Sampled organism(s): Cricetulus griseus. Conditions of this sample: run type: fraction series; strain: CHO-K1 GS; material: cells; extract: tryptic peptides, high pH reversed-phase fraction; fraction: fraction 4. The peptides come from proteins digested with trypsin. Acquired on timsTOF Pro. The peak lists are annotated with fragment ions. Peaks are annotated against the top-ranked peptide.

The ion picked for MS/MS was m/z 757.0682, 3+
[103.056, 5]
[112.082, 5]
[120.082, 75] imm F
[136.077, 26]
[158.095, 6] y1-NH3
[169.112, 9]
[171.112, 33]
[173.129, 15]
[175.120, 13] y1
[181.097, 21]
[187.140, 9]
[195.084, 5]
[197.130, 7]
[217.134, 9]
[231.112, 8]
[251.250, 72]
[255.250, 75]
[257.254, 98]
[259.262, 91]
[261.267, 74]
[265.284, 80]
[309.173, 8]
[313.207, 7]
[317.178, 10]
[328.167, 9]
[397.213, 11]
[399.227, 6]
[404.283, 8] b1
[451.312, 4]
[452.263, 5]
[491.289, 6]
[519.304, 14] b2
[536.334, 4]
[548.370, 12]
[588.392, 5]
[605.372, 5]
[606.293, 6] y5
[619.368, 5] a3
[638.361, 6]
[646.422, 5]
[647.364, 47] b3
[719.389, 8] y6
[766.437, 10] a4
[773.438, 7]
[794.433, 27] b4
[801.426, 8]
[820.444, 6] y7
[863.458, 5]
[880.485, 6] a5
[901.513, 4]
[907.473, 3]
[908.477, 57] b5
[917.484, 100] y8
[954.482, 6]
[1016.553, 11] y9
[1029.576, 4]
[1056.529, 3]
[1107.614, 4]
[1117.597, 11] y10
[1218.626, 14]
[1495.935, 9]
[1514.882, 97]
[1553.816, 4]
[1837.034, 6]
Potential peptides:
1. (tmtpro)-VDQFNPFTVPTISAIC(cam)R, 99%
Mods: a TMTpro tag on the N-terminus and carbamidomethylation on C16; Chemical formula: C96[13C]7H162N24[15N]2O29S; Calculated mass: 2268.1897 Da; Error: -3.1 ppm; Matched intensity: 31%; Source protein: DNA primase (Prim1, A0A9J7J944); Observed mass: 2268.183 Da; Stretches of unproven order: P6-F7, S13-C16